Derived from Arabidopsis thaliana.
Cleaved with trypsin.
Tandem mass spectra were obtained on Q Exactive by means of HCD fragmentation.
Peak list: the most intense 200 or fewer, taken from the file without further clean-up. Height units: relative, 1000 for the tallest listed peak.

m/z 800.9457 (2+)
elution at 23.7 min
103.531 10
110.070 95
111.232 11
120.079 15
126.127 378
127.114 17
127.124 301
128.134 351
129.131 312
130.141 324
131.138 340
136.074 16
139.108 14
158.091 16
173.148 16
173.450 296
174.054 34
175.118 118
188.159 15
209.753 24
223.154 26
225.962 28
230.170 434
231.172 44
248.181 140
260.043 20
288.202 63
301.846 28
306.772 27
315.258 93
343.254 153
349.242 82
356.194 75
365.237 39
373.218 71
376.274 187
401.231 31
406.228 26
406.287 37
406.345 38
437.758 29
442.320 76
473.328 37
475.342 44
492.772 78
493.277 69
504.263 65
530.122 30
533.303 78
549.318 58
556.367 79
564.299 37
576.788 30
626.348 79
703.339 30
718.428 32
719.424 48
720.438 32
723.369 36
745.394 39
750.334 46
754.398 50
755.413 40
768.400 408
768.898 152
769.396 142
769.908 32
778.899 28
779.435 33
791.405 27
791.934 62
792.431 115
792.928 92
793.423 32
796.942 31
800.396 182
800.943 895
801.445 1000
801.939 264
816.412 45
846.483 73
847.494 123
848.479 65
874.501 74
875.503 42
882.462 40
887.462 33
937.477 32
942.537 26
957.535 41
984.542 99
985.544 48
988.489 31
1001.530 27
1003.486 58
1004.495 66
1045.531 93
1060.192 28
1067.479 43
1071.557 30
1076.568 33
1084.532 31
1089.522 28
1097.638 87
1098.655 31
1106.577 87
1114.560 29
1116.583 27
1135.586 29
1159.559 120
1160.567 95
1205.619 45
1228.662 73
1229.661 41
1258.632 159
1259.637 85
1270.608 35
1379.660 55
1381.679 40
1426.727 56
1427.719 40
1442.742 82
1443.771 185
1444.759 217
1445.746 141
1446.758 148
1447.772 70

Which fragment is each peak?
[(175.118, "y1"), (373.218, "y3"), (504.263, "y4"), (754.398, "y6"), (882.462, "y7"), (1045.531, "y8"), (1159.559, "y9"), (1258.632, "y10"), (343.254, "b1"), (442.320, "b2"), (556.367, "b3"), (719.424, "b4"), (847.494, "b5"), (984.542, "b6"), (492.772, "b6(2+)"), (1097.638, "b7"), (549.318, "b7(2+)"), (1228.662, "b8"), (158.091, "y1-NH3"), (356.194, "y3-NH3"), (315.258, "a1"), (791.934, "parent-H2O(2+)"), (792.431, "parent-NH3(2+)"), (800.943, "parent(2+)"), (110.070, "immonium H"), (136.074, "immonium Y"), (230.170, "whole tag"), (126.127, "tag reporter"), (127.124, "tag reporter"), (128.134, "tag reporter"), (129.131, "tag reporter"), (130.141, "tag reporter"), (131.138, "tag reporter"), (231.172, "whole tag iso1"), (493.277, "b6(2+) iso1"), (792.928, "parent-NH3(2+) iso1"), (793.423, "parent-NH3(2+) iso2"), (801.445, "parent(2+) iso1"), (801.939, "parent(2+) iso2"), (985.544, "b6 iso1"), (1160.567, "y9 iso1"), (1229.661, "b8 iso1"), (1259.637, "y10 iso1")]

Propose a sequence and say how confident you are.
* (tmt)-LVNYQHLMPTR, high